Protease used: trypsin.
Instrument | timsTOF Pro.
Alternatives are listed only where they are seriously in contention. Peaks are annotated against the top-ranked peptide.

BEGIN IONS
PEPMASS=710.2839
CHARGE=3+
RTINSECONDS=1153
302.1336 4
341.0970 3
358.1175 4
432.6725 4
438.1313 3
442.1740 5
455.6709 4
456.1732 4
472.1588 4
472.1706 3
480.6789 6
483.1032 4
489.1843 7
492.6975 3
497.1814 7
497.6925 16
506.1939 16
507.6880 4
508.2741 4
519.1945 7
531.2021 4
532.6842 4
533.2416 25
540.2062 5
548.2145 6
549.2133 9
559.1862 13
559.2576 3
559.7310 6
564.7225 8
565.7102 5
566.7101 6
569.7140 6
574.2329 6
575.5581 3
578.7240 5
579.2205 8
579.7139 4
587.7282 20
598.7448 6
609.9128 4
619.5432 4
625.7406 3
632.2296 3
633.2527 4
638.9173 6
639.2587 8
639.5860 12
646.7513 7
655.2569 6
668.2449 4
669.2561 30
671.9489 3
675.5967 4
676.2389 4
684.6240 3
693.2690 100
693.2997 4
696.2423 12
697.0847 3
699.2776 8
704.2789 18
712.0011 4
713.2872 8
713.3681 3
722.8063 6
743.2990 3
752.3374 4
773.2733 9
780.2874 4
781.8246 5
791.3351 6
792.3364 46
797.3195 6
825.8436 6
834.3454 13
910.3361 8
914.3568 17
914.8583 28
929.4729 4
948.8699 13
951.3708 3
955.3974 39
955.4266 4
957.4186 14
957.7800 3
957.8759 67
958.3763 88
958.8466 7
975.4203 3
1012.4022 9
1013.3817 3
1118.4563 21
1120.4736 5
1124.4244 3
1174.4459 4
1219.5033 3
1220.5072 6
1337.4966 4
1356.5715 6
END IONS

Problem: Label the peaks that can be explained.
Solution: 693.2690: y5; 958.3763: y15 2+ 13C; 957.8759: y15 2+; 792.3364: y6; 955.3974: y7; 669.2561: b11 2+; 914.8583: y14 2+ 13C; 533.2416: y4; 1118.4563: y8; 587.7282: b10 2+; 704.2789: prec-H2O 3+; 914.3568: y14 2+; 506.1939: b9 2+; 834.3454: y13 2+; 948.8699: y15-H2O 2+; 773.2733: b7; 910.3361: b8; 713.2872: y11-H2O 2+; 559.7310: y8 2+; 638.9173: y15 3+; 1356.5715: y10; 578.7240: b10-H2O 2+; 781.8246: y12-H2O 2+; 472.1588: internal SC(cam)SH; 676.2389: y5-NH3; 668.2449: b6-H2O; 302.1336: b3; 1337.4966: b11; 609.9128: y14 3+; 1174.4459: b10; 455.6709: b8 2+; 1219.5033: y9

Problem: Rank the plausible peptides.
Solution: DVSC(cam)SHSHTYYVC(cam)GWDR (prob. 99%)